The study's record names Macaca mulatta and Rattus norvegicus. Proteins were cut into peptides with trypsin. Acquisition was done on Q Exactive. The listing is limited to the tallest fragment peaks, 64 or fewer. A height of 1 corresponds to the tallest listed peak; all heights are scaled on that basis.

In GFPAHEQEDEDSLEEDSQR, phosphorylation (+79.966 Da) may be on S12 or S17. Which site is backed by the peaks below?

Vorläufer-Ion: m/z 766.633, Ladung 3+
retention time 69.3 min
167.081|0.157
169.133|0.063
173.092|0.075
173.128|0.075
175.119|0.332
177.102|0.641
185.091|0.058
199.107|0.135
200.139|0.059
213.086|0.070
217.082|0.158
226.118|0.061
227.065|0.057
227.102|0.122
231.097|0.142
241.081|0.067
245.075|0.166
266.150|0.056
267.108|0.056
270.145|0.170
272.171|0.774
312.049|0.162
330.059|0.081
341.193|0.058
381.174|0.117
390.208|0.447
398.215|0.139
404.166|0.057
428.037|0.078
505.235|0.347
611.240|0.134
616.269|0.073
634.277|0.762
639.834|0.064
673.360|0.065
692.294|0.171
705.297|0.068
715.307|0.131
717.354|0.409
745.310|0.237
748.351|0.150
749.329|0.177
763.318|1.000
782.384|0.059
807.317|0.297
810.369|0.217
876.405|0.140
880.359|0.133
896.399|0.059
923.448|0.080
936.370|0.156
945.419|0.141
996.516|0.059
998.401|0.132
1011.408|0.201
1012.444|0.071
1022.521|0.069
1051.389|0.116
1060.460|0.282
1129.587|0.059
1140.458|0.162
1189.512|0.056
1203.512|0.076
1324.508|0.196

Site: S12. Peptide: GFPAHEQEDEDS[Phospho]LEEDSQR. A modification at S12 accounts for y_3 at 390.208, y_5 at 634.277 and y_6 at 763.318, whereas one at S17 does not.

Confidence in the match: firm, 99%
Identified fragments:
175.12,y_1
177.10,a_2
217.08,int(ED-CO)
227.07,int(ED-H2O)
245.08,int(ED)
267.11,int(HE)
390.21,y_3
505.24,y_4
616.27,y_5-H2O
634.28,y_5
692.29,int(PAHEQE)
745.31,y_6-H2O
749.33,b_7-H2O
763.32,y_6
876.41,y_7
945.42,y_8-H3PO4
998.40,y_17-H3PO4(2+)
1011.41,b_9
1060.46,y_9-H3PO4
1140.46,b_10
1324.51,b_12-H3PO4